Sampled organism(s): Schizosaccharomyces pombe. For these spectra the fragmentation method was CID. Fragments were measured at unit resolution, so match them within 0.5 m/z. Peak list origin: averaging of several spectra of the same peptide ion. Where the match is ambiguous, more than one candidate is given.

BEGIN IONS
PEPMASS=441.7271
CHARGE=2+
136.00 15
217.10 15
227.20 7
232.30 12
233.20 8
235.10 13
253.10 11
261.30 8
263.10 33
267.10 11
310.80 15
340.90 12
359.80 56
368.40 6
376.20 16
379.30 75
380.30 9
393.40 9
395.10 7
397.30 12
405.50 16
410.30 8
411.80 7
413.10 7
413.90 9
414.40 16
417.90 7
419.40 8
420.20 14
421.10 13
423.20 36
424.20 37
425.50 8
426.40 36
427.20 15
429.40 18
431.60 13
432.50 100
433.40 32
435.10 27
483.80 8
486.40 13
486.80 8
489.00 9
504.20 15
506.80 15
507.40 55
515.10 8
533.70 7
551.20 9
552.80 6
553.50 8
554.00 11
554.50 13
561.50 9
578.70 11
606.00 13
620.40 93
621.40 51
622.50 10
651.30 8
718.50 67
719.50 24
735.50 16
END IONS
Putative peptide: FDLQFGR, 95%
Mods: none; Elemental formula: C41H59N11O11; Calculated monoisotopic mass: 881.4396 Da; Explained intensity: 37%; Protein match: CWF19-like protein mug161 (mug161, Q10414); Position in protein: 513-519; Taxon: Schizosaccharomyces pombe; Order not fixed by the main ion series: G6-R7
Identified fragments: 232.30 = y(2) +GR | 379.30 = y(3) +F | 507.40 = y(4) +Q | 620.40 = y(5) +L | 310.80 = y(5)++ | 735.50 = y(6) +D | 368.40 = y(6)++ | 263.10 = b(2) +FD | 376.20 = b(3) +L | 504.20 = b(4) +Q | 651.30 = b(5) +F | 235.10 = a(2) | 432.50 = precursor-H2O++ | 380.30 = y(3) iso1